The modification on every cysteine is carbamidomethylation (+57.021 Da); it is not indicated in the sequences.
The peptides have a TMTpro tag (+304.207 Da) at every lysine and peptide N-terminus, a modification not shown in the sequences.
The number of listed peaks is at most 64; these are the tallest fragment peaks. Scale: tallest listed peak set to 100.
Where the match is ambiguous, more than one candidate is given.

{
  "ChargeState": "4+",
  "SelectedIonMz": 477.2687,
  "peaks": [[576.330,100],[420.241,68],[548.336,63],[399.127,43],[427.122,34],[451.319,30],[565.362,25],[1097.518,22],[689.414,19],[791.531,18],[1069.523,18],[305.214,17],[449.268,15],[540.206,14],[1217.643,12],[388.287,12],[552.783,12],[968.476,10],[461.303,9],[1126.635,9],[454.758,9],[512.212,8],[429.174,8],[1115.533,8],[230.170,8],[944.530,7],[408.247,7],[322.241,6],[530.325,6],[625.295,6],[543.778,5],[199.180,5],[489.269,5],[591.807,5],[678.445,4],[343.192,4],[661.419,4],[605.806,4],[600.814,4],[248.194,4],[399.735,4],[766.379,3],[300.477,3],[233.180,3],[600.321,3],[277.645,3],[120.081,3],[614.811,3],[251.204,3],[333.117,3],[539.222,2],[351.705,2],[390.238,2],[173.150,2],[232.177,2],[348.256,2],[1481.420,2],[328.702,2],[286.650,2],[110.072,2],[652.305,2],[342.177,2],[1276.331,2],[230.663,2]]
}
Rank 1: DGVILCELINK, carrying an aluminium ion in place of three protons (+23.958 Da) at an undetermined site
Conf.: 0.90
Peak annotations: 451.32 is y1, 565.36 is y2, 678.45 is y3, 791.53 is y4, 944.53 is y5, 552.78 is y6++, 1217.64 is y7, 420.24 is b1, 576.33 is b3, 689.41 is b4, 1115.53 is b7, 661.42 is y3-NH3, 543.78 is y6-H2O++, 600.32 is y7-H2O++, 600.81 is y7-NH3++, 1097.52 is b7-H2O, 449.27 is a2, 548.34 is a3, 427.12 is int. LCE[+23.9581], 540.21 is int. ILCE[+23.9581], 305.21 is intact tag

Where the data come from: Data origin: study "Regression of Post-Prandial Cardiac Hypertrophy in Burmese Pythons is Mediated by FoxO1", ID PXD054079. The sample was sourced from Python bivittatus. Recorded for this sample: material: heart ventricle tissue; mixed: pooled feeding timepoints (TMT multiplex). The peptides result from digestion with trypsin. Instrument of acquisition: Q Exactive HF-X. Note that fragments of known charge are reported as if singly charged.